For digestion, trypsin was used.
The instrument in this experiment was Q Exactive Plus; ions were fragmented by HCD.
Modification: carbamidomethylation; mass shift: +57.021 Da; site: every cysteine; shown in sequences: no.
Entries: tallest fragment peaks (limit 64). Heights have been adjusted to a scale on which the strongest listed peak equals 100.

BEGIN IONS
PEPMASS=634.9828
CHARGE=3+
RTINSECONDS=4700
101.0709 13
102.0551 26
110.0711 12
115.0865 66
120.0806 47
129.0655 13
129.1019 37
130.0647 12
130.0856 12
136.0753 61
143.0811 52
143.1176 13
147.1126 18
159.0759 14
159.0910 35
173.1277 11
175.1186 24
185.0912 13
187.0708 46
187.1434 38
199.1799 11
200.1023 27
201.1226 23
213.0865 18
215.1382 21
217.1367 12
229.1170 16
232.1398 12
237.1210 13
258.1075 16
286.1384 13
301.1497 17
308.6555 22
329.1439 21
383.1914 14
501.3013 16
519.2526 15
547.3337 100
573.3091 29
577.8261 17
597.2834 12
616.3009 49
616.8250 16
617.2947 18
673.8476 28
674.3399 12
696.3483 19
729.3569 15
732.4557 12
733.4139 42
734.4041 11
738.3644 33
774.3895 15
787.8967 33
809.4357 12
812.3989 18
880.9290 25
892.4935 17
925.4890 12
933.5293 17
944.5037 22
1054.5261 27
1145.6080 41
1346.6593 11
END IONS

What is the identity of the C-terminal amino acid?
K, lysine.

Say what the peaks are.
y1 +K at 147.1126, y4 +PFR at 547.3337, y5 +W at 733.4139, y7 +SL at 933.5293, y9 +PD at 1145.6080, y9^2 at 573.3091, y10^2 +S at 616.8250, y11^2 +N at 673.8476, y12^2 +E at 738.3644, y13^2 +V at 787.8967, y15^2 +GE at 880.9290, b2 +AA at 143.0811, b3 +G at 200.1023, b4 +E at 329.1439, y1-18 at 129.1019, y1-17 at 130.0856, y12-18^2 at 729.3569, a2 at 115.0865, a4 at 301.1497, AG-28 internal at 101.0709, AG internal at 129.0655, GE-28 internal at 159.0759, SL-28 internal at 173.1277, SP internal at 185.0912, GE internal at 187.0708, SL internal at 201.1226, PD internal at 213.0865, EV internal at 229.1170, AGE internal at 258.1075, GEV internal at 286.1384, Imm-E at 102.0551, Imm-F at 120.0806, Imm-W at 159.0910

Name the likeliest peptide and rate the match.
AAGEVENSPDSLWPFRK - 99%

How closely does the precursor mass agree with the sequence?
Calculated m/z: 634.9830; error: -0.3 ppm.

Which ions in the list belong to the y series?
y1, y4, y5, y7, y9, y10, y11, y12, y13 and y15.

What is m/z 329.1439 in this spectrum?
Peak m/z 329.1439 -> b4: the first 4 residues (AAGE), charge 1+.

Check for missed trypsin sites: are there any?
missed=1; after R16.